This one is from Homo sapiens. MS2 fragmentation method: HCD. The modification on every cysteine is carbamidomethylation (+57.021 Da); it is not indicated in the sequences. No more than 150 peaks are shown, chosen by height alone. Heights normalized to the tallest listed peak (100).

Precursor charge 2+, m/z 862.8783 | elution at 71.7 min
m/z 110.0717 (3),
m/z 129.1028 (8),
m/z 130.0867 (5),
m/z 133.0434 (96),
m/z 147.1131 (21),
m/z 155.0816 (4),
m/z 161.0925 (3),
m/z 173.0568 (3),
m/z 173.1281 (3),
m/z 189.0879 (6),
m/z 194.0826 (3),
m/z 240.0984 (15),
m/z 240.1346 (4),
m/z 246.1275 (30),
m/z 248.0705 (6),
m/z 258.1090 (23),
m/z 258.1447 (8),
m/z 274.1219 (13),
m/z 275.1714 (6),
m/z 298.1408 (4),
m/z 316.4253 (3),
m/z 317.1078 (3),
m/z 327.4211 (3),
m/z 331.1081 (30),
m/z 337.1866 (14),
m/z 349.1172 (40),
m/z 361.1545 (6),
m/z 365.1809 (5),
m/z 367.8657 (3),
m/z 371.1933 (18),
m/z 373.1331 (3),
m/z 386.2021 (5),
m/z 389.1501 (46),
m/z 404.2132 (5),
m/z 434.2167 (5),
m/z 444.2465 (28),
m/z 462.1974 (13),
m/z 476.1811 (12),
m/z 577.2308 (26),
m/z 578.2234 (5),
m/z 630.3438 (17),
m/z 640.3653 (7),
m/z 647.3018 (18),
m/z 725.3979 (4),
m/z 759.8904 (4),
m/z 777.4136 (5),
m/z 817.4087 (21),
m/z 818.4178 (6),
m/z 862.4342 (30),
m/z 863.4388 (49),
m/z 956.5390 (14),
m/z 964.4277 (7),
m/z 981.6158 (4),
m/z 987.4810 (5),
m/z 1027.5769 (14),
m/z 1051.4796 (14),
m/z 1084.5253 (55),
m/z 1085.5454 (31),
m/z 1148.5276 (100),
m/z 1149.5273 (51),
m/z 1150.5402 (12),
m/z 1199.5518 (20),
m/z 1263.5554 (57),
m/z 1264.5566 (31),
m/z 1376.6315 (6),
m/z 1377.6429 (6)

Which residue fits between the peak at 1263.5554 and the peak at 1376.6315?
Subtraction gives 113.0761, which matches the residue mass of leucine or isoleucine (L/I) (113.0841).

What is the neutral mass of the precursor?
By the relation M = (m/z − 1.00728) × 2, M is 1723.742 Da.

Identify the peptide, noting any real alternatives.
1. TSCIDPSM[Oxidation]GLNEEQK, very high

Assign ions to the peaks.
129.1028  y1-18
130.0867  y1-17
133.0434  C(cam) immonium
147.1131  y1
161.0925  a2
189.0879  b2
240.0984  internal EQ-18
246.1275  internal CI-28
248.0705  internal SC
258.1090  internal EQ
258.1447  y2-17
274.1219  internal CI
275.1714  y2
331.1081  b3-18
349.1172  b3
361.1545  internal SCI
373.1331  internal NEE
386.2021  y3-18
389.1501  internal CID
404.2132  y3
462.1974  b4
476.1811  internal SCID
577.2308  b5
647.3018  y5
817.4087  y7
818.4178  y7 iso1
964.4277  y8
987.4810  y9-64
1051.4796  y9
1084.5253  y10-64
1148.5276  y10
1149.5273  y10 iso1
1150.5402  y10 iso2
1199.5518  y11-64
1263.5554  y11
1264.5566  y11 iso1
1376.6315  y12
1377.6429  y12 iso1

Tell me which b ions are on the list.
b2, b3, b4 and b5.